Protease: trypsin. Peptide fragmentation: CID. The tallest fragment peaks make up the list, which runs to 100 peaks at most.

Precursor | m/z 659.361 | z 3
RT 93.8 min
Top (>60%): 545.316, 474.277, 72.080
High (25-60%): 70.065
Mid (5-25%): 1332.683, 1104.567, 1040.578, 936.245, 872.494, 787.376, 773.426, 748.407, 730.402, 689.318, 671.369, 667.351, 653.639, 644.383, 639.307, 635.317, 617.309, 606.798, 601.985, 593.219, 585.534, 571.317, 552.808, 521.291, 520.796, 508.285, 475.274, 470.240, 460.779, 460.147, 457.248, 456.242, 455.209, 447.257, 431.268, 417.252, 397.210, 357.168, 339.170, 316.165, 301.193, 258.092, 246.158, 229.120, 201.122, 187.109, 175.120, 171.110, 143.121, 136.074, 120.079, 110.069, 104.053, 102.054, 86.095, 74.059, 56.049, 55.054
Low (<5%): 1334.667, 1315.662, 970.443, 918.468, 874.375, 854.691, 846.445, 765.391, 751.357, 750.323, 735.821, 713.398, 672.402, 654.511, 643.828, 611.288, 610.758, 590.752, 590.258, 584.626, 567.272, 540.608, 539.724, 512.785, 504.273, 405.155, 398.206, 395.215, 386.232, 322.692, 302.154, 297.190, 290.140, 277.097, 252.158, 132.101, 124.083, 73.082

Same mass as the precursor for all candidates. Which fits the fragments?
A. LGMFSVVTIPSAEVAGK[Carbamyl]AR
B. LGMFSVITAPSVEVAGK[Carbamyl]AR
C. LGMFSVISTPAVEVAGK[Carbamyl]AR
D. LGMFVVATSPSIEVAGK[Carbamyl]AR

C

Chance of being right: 0.90
Assigned peaks:
70.065: immonium P
72.080: immonium V
73.082: immonium V isotope
74.059: immonium T
86.095: immonium L/I
102.054: immonium E
104.053: immonium M
120.079: immonium F
143.121: a2
171.110: b2
175.120: y1
187.109: internal-SV
201.122: internal-IS
229.120: internal-VE
246.158: y2
302.154: b3
322.692: y6^2+
397.210: internal-PAVE
417.252: y3
447.257: internal-FSVI
457.248: y4-NH3
474.277: y4
520.796: y10^2+
545.316: y5
571.317: y11^2+
617.309: b6-H2O
635.317: b6
644.383: y6
671.369: y13^2+
730.402: b7-H2O
748.407: b7
773.426: y7
872.494: y8
918.468: b9-H2O
1040.578: y10
1104.567: b11
1332.683: b13